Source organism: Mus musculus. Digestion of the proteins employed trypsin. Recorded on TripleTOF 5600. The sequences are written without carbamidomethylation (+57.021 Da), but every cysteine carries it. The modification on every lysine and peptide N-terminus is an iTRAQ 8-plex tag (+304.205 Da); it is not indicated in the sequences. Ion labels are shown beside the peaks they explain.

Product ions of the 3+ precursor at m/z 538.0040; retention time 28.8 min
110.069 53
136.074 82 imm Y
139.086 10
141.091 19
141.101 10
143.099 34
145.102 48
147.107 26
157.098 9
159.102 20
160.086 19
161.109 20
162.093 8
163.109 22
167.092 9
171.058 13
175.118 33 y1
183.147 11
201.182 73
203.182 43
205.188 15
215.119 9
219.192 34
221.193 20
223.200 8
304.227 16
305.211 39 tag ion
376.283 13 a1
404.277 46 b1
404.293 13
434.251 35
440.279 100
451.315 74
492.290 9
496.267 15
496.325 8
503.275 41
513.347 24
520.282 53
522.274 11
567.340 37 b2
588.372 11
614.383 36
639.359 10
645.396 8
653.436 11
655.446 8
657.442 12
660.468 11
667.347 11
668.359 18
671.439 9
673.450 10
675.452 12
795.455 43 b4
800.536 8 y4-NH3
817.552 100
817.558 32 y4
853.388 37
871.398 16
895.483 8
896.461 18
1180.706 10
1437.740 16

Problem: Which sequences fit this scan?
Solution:
  VYIDPLKR (95%)

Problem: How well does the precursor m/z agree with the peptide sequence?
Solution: Calculated m/z 538.0063 implies an error of -4.2 ppm.

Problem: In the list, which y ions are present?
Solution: y1 and y4.

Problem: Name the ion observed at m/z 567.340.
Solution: The peak at m/z 567.340 comes from b2, that is, the first 2 residues (VY), charge 1+.